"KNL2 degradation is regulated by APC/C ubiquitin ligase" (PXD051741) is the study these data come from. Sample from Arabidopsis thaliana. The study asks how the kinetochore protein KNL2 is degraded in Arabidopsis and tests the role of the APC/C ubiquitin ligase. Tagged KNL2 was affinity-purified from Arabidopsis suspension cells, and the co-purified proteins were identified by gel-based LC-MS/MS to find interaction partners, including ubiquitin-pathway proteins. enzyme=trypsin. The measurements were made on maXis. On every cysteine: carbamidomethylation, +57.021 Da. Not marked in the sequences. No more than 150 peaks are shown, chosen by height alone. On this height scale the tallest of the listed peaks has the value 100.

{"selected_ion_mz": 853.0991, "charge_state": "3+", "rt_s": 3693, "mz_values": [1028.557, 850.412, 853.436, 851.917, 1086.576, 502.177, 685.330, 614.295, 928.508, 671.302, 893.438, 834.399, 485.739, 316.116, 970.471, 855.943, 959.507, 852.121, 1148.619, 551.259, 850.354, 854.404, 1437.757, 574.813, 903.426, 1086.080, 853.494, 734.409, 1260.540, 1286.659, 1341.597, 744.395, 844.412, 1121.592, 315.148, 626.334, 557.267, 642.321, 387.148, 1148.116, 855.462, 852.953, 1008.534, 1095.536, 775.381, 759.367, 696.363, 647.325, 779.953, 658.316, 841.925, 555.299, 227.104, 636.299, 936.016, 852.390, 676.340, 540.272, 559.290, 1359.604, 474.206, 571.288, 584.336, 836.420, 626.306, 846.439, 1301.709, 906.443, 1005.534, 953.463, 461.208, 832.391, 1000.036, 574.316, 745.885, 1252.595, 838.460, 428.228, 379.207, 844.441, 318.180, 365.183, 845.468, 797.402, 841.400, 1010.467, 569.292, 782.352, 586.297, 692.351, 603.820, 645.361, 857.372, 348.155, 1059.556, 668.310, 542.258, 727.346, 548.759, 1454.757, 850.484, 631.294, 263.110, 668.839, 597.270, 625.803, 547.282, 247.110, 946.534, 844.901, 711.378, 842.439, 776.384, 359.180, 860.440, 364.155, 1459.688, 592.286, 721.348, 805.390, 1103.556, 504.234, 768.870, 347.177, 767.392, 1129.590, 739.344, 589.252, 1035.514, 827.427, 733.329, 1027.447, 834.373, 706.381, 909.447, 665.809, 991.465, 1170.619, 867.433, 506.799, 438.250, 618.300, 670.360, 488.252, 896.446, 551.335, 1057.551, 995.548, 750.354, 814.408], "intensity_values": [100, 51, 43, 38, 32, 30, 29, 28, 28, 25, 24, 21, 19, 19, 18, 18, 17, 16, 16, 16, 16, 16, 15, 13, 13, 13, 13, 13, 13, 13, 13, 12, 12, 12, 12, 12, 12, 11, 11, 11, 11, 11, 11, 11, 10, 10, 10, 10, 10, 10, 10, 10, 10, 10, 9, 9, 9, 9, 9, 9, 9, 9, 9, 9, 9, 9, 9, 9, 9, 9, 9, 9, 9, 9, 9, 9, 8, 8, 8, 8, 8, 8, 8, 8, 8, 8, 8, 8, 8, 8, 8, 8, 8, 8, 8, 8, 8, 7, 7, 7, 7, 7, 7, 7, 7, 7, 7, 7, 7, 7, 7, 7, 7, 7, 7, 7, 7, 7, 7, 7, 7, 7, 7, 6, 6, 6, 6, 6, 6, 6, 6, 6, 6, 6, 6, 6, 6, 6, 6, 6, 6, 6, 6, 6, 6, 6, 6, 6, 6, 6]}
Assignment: DAEADPSSALRPVEIIGTVSCIEK 90%
Modified residues: only the fixed ones; Molecular formula: C108H181N29O40S; Monoisotopic mass: 2556.2741 Da; Mass error: +0.5 ppm; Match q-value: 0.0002; Precursor neutral mass: 2556.275 Da; Order not fixed by the main ion series: D1-E3, P6-R11, P12-I16, T18-V19, S20-K24
Interpreted peaks: 316.116 b3, 359.180 y6-H2O++, 387.148 b4, 502.177 b5, 548.759 b11-NH3++, 557.267 b11++, 597.270 b12-NH3++, 618.300 y5-H2O, 636.299 y5, 767.392 b15-H2O++, 836.420 y7, 893.438 y8, 1028.557 y19++, 1086.080 y20++, 1086.576 y20++ isotope, 1121.592 y21++